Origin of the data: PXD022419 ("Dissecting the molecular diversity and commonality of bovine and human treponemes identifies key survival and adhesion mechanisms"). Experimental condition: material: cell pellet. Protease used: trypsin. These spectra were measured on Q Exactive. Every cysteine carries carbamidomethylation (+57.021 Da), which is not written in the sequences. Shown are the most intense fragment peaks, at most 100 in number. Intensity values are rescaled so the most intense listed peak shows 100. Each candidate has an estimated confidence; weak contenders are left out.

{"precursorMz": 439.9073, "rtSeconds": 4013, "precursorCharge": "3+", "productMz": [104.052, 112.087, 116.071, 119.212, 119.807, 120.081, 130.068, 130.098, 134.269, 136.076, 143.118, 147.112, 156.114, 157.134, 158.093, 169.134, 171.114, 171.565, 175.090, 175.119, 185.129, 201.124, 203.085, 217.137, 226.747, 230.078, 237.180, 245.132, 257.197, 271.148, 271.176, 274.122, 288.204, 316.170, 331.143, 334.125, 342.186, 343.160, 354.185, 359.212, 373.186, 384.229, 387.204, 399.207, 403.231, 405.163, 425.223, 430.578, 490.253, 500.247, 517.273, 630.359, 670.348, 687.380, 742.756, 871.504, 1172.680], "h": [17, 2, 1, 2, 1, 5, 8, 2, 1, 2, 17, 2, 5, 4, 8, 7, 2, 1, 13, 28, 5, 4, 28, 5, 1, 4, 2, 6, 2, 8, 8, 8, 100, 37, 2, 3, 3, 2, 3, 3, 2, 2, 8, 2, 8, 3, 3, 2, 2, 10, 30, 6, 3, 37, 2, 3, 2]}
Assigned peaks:
y1 +R: 175.119
y2 +L: 288.204
y3 +D: 403.231
y4 +N: 517.273
y5 +L: 630.359
y6 +G: 687.380
y8 +AL: 871.504
b2 +MA: 203.085
b3 +L: 316.170
y1-NH3: 158.093
y2-NH3: 271.176
y4-NH3: 500.247
b7-H2O: 670.348
a2: 175.090
int(LG-CO): 143.118
int(AL-CO): 157.134
int(LG): 171.114
int(AL): 185.129
int(LM-CO): 217.137
int(ND): 230.078
int(LM): 245.132
int(LND): 343.160
int(ALMA): 387.204
imm. M: 104.052
imm. R-NH3: 112.087
Ranking:
1. MALMALGLNDLR | 0.99
Modified residues: none | Elemental formula: C56H100N16O16S2 | Monoisotopic mass: 1316.6945 Da | Backbone bonds with an ion: 9 of 11 | Residues the ladder does not order: M1-A2, A5-L6